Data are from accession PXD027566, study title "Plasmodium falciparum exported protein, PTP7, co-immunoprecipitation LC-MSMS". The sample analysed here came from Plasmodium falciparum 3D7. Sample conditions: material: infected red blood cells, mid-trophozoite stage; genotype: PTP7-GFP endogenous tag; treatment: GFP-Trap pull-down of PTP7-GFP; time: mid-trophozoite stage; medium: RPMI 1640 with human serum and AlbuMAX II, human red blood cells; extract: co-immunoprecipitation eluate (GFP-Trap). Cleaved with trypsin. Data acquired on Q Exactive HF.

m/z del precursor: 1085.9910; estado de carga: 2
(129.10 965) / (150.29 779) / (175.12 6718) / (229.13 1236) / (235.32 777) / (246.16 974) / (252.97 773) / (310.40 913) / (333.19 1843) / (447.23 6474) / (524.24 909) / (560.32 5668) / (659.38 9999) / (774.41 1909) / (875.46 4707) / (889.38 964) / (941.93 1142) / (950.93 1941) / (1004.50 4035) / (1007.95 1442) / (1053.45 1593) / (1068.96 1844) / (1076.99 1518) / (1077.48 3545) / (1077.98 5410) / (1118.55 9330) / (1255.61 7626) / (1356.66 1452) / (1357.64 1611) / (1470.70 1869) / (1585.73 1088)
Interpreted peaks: y1 (175.12) | y2 (246.16) | y3 (333.19) | y4 (447.23) | y5 (560.32) | y6 (659.38) | y7 (774.41) | y8 (875.46) | y9 (1004.50) | y10 (1118.55) | y11 (1255.61) | y12 (1356.66) | y13 (1470.70) | y18(2+) (1007.95) | b10 (1053.45) | y2-NH3 (229.13) | y17-NH3(2+) (941.93) | a2 (129.10) | precursor-H2O(2+) (1076.99) | precursor-NH3(2+) (1077.48) | precursor-NH3(2+) isotope (1077.98)
Match: GVDSNNNNTHNETDVINSAR
Probability correct: 99%
Chemical formula: C84H135N31O37 | Protein match: hydroxyethylthiazole kinase (PF3D7_1239600, Q8I527) | Measured neutral mass: 2169.967 Da | Order not shown by the fragments: G1-V2, D3-N7